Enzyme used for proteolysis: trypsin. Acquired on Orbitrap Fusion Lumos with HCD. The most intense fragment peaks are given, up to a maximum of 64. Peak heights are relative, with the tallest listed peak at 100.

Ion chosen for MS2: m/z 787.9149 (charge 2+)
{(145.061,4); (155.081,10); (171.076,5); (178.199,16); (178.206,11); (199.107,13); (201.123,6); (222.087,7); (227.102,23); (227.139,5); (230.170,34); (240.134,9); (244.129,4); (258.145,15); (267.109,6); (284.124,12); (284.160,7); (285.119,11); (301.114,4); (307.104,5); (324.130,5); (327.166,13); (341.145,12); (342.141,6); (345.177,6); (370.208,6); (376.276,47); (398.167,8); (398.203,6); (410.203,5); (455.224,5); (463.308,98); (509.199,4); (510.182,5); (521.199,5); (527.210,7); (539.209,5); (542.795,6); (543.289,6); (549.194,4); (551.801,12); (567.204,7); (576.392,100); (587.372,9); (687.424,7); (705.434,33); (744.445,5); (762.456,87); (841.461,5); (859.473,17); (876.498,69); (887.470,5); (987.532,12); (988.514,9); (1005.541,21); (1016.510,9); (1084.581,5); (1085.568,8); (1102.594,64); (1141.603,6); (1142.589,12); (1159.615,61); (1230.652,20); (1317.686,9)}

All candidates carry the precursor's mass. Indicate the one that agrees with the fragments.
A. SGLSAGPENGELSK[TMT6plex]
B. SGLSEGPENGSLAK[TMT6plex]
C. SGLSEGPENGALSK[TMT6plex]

Candidate A, SGLSAGPENGELSK[TMT6plex].

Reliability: 0.99
Explained peaks: {"y1": 376.276, "y2": 463.308, "y3": 576.392, "y4": 705.434, "y5": 762.456, "y6": 876.498, "y7": 1005.541, "y8": 1102.594, "y8^2+": 551.801, "y9": 1159.615, "y10": 1230.652, "y11": 1317.686, "b2": 145.061, "b3": 258.145, "b4": 345.177, "y4-18": 687.424, "y5-18": 744.445, "y6-17": 859.473, "y7-18": 987.532, "y7-17": 988.514, "y8-18": 1084.581, "y8-17": 1085.568, "y8-18^2+": 542.795, "y8-17^2+": 543.289, "y9-18": 1141.603, "y9-17": 1142.589, "b3-18": 240.134, "b4-18": 327.166, "b5-18": 398.203, "b6-18": 455.224, "internal GP": 155.081, "internal PE-28": 199.107, "internal LS": 201.123, "internal PE": 227.102, "internal GPE": 284.124, "internal ENG": 301.114, "internal PEN": 341.145, "internal GPEN": 398.167, "internal PENGE": 527.210, "intact tag": 230.170}